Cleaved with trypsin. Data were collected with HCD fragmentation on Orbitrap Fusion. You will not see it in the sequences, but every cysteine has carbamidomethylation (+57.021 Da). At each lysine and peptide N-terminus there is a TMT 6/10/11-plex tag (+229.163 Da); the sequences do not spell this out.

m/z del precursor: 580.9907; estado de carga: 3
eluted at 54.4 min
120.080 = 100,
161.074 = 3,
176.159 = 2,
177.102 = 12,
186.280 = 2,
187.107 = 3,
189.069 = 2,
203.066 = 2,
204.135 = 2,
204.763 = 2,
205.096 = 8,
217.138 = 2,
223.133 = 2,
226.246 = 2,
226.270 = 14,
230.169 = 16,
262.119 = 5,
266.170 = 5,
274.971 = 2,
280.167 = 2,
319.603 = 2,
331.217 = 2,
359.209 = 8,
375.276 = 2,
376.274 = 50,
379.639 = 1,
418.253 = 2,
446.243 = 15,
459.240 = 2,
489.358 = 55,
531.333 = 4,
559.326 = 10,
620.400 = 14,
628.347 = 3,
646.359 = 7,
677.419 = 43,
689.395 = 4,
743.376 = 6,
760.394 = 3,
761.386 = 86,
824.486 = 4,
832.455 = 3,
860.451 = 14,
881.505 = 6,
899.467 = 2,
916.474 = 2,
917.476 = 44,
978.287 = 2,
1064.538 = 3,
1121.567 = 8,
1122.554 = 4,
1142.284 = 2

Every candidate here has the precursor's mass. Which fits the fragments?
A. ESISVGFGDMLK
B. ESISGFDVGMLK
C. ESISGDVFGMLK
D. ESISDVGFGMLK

D, ESISDVGFGMLK.

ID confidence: 99%
Peak identities:
ion	m/z
immonium F	120.080
b5+	761.386
y2+	489.358
y1+	376.274
b7+	917.476
y4+	677.419
cleaved tag	230.169
b2+	446.243
b6+	860.451
y3+	620.400
internal GF-CO	177.102
b3+	559.326
internal GF	205.096
b1+	359.209
b9+	1121.567
b4+	646.359
y6+	881.505
b5-H2O+	743.376
internal GFG	262.119
a3+	531.333
y5+	824.486
a6+	832.455
internal GM-CO	161.074
b8+	1064.538
b4-H2O+	628.347
b7-H2O+	899.467
a2+	418.253
internal SD	203.066
internal GM	189.069
a1+	331.217